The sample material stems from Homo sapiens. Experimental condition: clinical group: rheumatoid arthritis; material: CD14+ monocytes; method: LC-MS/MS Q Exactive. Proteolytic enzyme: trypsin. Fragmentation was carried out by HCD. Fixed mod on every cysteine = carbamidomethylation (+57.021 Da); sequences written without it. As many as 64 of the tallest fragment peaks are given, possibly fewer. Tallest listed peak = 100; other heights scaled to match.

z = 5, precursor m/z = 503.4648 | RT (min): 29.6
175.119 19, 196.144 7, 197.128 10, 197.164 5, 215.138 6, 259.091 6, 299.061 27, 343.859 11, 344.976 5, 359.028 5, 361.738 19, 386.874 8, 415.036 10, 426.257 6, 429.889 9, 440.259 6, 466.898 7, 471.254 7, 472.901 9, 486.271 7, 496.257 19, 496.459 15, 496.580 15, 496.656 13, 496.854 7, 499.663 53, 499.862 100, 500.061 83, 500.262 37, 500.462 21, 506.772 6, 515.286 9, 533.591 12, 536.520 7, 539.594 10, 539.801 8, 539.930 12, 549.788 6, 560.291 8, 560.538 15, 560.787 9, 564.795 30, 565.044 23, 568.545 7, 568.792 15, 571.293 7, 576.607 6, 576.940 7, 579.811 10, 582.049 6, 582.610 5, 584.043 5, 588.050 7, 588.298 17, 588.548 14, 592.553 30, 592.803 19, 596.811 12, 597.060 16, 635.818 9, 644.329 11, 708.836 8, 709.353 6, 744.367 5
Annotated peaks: 175.12 y1 | 515.29 y9^2 | 343.86 y9^3 | 579.81 y10^2 | 386.87 y10^3 | 644.33 y11^2 | 429.89 y11^3 | 472.90 y12^3 | 744.37 y13^2 | 496.58 y13^3 | 539.59 y14^3 | 582.61 y15^3 | 471.25 y8-NH3^2 | 506.77 y9-NH3^2 | 571.29 y10-NH3^2 | 635.82 y11-NH3^2 | 440.26 b7-NH3^2 | 539.80 b9-H2O^2 | 499.66 p-H2O^5 | 499.86 p-NH3^5 | 500.06 p-NH3^5 13C | 500.26 p-NH3^5 13C2 | 500.46 p-NH3^5 13C3 | 539.93 y14^3 13C
Suggested sequence: QLKRQLEEAEEEAQRANASRR at M+1
Probability correct: 90%
Calculated monoisotopic mass: 2511.2902 Da | Source protein: Myosin-9 (MYH9, P35579) | Location: 1874-1894 | Precursor neutral mass: 2512.288 Da (M+1 peak)